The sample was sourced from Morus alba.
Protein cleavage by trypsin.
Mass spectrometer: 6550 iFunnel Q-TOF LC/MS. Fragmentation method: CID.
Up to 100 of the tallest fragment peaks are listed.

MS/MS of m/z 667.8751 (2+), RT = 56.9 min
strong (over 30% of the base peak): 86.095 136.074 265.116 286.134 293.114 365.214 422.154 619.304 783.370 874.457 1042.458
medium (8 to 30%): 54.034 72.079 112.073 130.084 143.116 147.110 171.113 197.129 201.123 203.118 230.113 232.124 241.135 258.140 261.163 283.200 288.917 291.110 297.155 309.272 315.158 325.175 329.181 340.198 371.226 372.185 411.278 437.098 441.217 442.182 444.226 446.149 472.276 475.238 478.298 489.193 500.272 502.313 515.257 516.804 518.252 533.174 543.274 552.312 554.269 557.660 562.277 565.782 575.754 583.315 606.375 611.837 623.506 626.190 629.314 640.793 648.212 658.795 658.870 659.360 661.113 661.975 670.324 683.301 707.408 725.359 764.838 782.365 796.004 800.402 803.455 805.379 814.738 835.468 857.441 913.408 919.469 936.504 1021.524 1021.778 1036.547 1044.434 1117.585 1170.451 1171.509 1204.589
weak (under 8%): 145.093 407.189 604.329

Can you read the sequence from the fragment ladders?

Neutral mass 1333.736 Da (precursor m/z 667.8751, 2+).

y ladder (C-terminus first), start = water + proton (19.018):
y1 147.110: +128.092 = K
y3 365.214: +218.104 = a gap that may be A + F (this step gives no order)
y4 478.298: +113.084 = L/I
y6 707.408: +229.110 = a gap that may be Q + T (this step gives no order)
y7 835.468: +128.060 = Q
y8 936.504: +101.036 = T
MH+ minus the last y ion: 398.24 = an unresolved gap

b ladder from the N-terminus, baseline proton = 1.007:
b2 171.113: +170.106 = a gap that may be A + V, or G + L/I (this step gives no order)
b3 286.134: +115.021 = D
b5 500.272: +214.138 = a gap that may be L/I + T (this step gives no order)
b? 857.441: +357.169 = an unresolved gap
b? 1117.585: +260.144 = a gap that may be F + L/I (this step gives no order)
Remaining mass between the last b ion and MH+ - H2O: 199.15 = a gap that may be A + K (this step gives no order)

Joining the ladders at b 286.134 and y 936.504: 113.11 = L/I
Joining the ladders at b 1117.585 and y 365.214: 147.05 = F
Joining the ladders at b 1117.585 and y 147.110: 71.06 = A

These singly charged ions give only part of the sequence: <170.106>DLTQ<229.110>LFAK. L is written for L/I.

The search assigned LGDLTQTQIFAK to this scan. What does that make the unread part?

LG weighs 170.106, for the gap of 170.106.
TQ weighs 229.106, for the gap of 229.110.
Whole peptide: calculated 1333.724 Da, measured 1333.736.

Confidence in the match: probable
Annotated peaks: immonium L/I 86.095, y1-NH3 130.084, a2 143.116, y1 147.110, b2 171.113, y2-NH3 201.123, b3 286.134, y3 365.214, a5 472.276, y4 478.298, b5 500.272, precursor-H2O++ 658.870, precursor-NH3++ 659.360, y6 707.408, y7 835.468, b8 857.441, y8 936.504, b10 1117.585
Probable second peptide in the scan: YEEMVEFMEK [z=2] - b2 293.114, b3 422.154, y5 683.301, y7 913.408, y8 1042.458